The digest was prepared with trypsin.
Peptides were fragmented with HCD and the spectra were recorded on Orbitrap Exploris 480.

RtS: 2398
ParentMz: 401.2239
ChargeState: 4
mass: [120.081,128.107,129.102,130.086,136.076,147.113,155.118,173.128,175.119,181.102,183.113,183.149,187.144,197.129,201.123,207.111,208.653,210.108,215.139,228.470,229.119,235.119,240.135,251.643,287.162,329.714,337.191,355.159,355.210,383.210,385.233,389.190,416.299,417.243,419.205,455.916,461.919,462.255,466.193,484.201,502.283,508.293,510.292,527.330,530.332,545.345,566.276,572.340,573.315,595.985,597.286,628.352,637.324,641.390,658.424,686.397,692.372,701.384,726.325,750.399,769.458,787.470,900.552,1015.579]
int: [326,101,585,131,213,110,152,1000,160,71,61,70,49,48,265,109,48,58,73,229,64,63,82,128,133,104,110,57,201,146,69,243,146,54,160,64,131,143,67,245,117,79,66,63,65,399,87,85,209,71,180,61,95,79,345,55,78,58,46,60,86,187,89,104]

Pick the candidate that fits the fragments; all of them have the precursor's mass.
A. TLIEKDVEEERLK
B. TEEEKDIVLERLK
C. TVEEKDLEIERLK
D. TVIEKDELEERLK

C, which is TVEEKDLEIERLK. Ion types: b and y; matched: 6 for A, 7 for B, 13 for C and 7 for D.

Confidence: secure, 99%
Annotation: y1+ at 147.11 | y3+ at 416.30 | y3++ at 208.65 | y4+ at 545.35 | y5+ at 658.42 | y5++ at 329.71 | y6+ at 787.47 | y7+ at 900.55 | y8+ at 1015.58 | y8++ at 508.29 | y9++ at 572.34 | y11++ at 701.38 | b2+ at 201.12 | y1-H2O+ at 129.10 | y1-NH3+ at 130.09 | y4-H2O+ at 527.33 | y6-H2O+ at 769.46 | y6-H2O++ at 385.23 | y10-NH3++ at 628.35 | y11-H2O++ at 692.37 | b2-H2O+ at 183.11 | a2+ at 173.13 | VE internal at 229.12